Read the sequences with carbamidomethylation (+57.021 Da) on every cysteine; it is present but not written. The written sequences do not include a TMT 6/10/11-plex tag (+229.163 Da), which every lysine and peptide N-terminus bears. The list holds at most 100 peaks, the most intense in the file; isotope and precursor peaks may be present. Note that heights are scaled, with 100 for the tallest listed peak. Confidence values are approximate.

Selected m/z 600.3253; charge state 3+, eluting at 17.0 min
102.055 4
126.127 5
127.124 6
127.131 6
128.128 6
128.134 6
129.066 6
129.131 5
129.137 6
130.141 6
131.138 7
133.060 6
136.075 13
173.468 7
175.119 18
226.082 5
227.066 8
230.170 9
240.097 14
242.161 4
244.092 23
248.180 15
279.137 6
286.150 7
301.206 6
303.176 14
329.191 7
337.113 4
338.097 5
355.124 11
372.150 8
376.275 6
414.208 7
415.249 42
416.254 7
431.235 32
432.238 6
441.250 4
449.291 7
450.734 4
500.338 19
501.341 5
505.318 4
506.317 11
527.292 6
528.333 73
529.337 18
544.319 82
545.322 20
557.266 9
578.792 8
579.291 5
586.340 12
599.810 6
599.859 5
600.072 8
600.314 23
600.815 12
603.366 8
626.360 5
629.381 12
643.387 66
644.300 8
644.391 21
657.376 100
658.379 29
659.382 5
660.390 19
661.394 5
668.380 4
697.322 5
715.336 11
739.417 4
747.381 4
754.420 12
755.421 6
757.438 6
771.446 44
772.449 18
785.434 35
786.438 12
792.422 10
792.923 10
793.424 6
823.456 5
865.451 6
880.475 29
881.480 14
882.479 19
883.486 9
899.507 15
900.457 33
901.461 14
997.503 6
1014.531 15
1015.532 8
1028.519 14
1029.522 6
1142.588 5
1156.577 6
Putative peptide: ANLEQDQQVLQQR
ID confidence: 0.99
Next best: none close
Theoretical neutral mass: 1797.9536 Da
Mass error: +0.3 ppm
Bonds covered: 12 of 12
From protein: Structural maintenance of chromosomes protein (CTHT_0026200, G0S6B9)
Location: 893-905
Precursor neutral mass: 1797.954 Da
Order not shown by the fragments: none
Marked peaks:
- imm(E), 102.06
- reporter ion, 126.13
- reporter ion, 127.12
- reporter ion, 127.13
- reporter ion, 128.13
- reporter ion, 128.13
- reporter ion, 129.13
- reporter ion, 129.14
- reporter ion, 130.14
- reporter ion, 131.14
- y1, 175.12
- cleaved tag, 230.17
- int QD, 244.09
- y2-NH3, 286.15
- b1, 301.21
- y2, 303.18
- int QDQ, 372.15
- y3-NH3, 414.21
- b2, 415.25
- b2+i, 416.25
- y3, 431.24
- y3+i, 432.24
- a3, 500.34
- a3+i, 501.34
- y4-NH3, 527.29
- b3, 528.33
- b3+i, 529.34
- y4, 544.32
- y4+i, 545.32
- y5-NH3, 626.36
- a4, 629.38
- y5, 643.39
- y5+i, 644.39
- b4, 657.38
- b4+i, 658.38
- b4+2i, 659.38
- y6-NH3, 754.42
- y6-NH3+i, 755.42
- a5, 757.44
- y6, 771.45
- y6+i, 772.45
- b5, 785.43
- b5+i, 786.44
- y7-NH3, 882.48
- y7-NH3+i, 883.49
- y7, 899.51
- b6, 900.46
- b6+i, 901.46
- y8-NH3, 997.50
- y8, 1014.53
- y8+i, 1015.53
- b7, 1028.52
- b7+i, 1029.52
- y9, 1142.59
- b8, 1156.58

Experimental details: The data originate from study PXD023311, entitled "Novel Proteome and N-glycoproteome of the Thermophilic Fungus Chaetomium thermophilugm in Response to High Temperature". Origin (species): Thermochaetoides thermophila. Experimental condition: strain: CGMCC 3.17990; material: mycelium; medium: CCM medium; time: 3 days growth; temperature: 30, 50 and 55 °C mixed in one TMT set; fraction: 9. The peptides result from digestion with trypsin. Run on Q Exactive Plus, fragmented with HCD.